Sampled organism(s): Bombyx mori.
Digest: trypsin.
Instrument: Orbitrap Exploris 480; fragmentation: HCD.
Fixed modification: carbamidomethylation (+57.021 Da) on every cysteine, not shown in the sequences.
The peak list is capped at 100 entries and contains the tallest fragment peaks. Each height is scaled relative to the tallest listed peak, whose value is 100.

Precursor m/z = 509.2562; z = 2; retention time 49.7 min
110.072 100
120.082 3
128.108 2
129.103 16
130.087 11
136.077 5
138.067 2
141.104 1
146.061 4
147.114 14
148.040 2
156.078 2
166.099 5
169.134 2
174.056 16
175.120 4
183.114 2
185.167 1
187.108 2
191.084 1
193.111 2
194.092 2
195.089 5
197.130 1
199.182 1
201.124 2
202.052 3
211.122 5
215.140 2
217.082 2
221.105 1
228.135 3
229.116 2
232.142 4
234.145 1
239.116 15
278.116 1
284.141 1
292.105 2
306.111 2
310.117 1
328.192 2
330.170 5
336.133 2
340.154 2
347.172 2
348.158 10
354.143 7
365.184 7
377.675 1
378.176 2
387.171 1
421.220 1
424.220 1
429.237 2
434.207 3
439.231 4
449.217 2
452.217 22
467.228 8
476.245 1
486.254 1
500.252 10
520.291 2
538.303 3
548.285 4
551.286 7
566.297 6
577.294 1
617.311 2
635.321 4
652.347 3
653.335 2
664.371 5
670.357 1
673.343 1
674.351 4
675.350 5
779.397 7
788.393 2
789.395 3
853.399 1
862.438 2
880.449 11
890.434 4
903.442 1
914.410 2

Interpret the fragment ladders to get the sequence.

Neutral precursor mass: 1016.498 Da, from m/z 509.2562 at charge 2+.

y series (read from the C-terminus; start 19.018, water plus a proton):
y1 147.114: +128.096 = K
y ion 365.184: +218.070 = a mass that would fit A + M(+15.99), or M + S
y ion 452.217: +87.033 = S
y ion 551.286: +99.069 = V
y ion 664.371: +113.085 = L/I
y ion 779.397: +115.026 = D
y ion 880.449: +101.052 = T
From the last y ion to the intact peptide (MH+): 137.06 = H

Stepping through the b ions from the N-terminus, beginning from a proton (1.007):
b2 239.116: +238.109 = a mass that would fit H + T
b3 354.143: +115.027 = D
b4 467.228: +113.085 = L/I
b5 566.297: +99.069 = V
b6 653.335: +87.038 = S
Gap between the last b ion and the whole peptide (MH+, less water): 346.16 = a stretch that the mass alone does not identify

Putting the steps together: HTDLVS{218.070}K. This is not a full sequence. Read L as L or I.

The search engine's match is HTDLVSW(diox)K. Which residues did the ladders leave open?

The gap of 218.070 is W(diox), calculated 218.069.
Total: 1016.493 Da calculated, 1016.498 Da from the precursor.

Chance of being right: 90%
Fragment annotation: Imm-H = 110.072 | y1-H2O = 129.103 | y1-NH3 = 130.087 | y1 = 147.114 | int. VS = 187.108 | a2 = 211.122 | int. TD = 217.082 | b2-H2O = 221.105 | b2 = 239.116 | int. SW(diox)-CO = 278.116 | int. SW(diox) = 306.111 | int. TDL = 330.170 | b3-H2O = 336.133 | y2-H2O = 347.172 | y2-NH3 = 348.158 | b3 = 354.143 | y2 = 365.184 | int. TDLV = 429.237 | y3-H2O = 434.207 | a4 = 439.231 | b4-H2O = 449.217 | y3 = 452.217 | b4 = 467.228 | prec-H2O^2 = 500.252 | a5 = 538.303 | b5-H2O = 548.285 | y4 = 551.286 | b5 = 566.297 | b6-H2O = 635.321 | b6 = 653.335 | y5 = 664.371 | y6 = 779.397 | y7-H2O = 862.438 | y7 = 880.449